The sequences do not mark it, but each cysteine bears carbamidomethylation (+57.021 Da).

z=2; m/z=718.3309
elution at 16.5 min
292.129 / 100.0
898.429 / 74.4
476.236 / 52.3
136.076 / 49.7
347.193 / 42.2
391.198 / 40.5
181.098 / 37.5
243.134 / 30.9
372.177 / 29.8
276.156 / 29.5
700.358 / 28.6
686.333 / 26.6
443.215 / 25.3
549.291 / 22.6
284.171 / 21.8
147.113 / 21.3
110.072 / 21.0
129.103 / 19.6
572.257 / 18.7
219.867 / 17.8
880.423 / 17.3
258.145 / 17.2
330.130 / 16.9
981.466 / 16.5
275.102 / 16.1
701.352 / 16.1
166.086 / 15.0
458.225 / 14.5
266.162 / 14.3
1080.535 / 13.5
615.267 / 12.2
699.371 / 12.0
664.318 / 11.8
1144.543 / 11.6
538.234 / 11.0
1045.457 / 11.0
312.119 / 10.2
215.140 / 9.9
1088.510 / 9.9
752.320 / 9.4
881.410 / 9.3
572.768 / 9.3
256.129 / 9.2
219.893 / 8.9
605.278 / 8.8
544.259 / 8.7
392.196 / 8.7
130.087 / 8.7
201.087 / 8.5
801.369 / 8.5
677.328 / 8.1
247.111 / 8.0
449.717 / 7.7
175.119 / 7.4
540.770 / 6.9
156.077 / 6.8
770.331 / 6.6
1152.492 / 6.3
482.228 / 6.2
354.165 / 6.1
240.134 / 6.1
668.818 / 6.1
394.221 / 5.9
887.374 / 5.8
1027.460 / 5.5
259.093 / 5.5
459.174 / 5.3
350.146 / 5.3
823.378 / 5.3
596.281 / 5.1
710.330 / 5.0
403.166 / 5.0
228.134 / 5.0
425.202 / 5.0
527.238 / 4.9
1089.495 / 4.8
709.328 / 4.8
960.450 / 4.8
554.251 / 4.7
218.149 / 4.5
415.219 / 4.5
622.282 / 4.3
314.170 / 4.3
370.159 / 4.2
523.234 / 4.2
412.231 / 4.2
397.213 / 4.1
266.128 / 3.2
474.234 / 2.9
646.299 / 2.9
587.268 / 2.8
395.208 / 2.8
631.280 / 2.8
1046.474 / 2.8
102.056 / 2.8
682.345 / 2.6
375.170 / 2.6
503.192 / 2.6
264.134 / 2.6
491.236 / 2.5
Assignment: YQVM[+15.9949]PHDHQHK (confidence 99%)
PTMs: oxidation on M4 | Molecular formula: C62H90N20O18S | Calculated monoisotopic mass: 1434.6463 Da | Mass error: +0.7 ppm | Bond coverage: 9 of 10 | Source protein: Multifunctional fusion protein (P5CDh1, Q8T3P0) | Location: 89-99 | Organism: Drosophila melanogaster | Neutral mass: 1434.647 Da | Order not fixed by the main ion series: Y1-Q2
Peaks accounted for:
110.072 immonium H
129.103 y1-H2O
130.087 y1-NH3
136.076 immonium Y
147.113 y1
264.134 a2
266.162 y2-H2O
275.102 b2-NH3
284.171 y2
292.129 b2
350.146 internal-PHD
375.170 internal-QVM[+15.9949]
391.198 b3
394.221 y3-H2O
395.208 y3-NH3
412.231 y3
449.717 y7++
474.234 b4-CH4SO
491.236 y8-CH4SO++
523.234 y8++
538.234 b4
540.770 y9-CH4SO++
549.291 y4
572.768 y9++
615.267 internal-PHDHQ
664.318 y5
686.333 parent-CH4SO++
709.328 parent-H2O++
752.320 internal-PHDHQH
801.369 y6
823.378 b7-CH4SO
880.423 y7-H2O
881.410 y7-NH3
887.374 b7
898.429 y7
981.466 y8-CH4SO
1027.460 y8-H2O
1045.457 y8
1080.535 y9-CH4SO
1144.543 y9
1152.492 b9

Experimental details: The sample analysed here came from Drosophila melanogaster. Sample conditions: material: flight muscle. Enzyme used for proteolysis: trypsin. The instrument in this experiment was Q Exactive HF; ions were fragmented by HCD.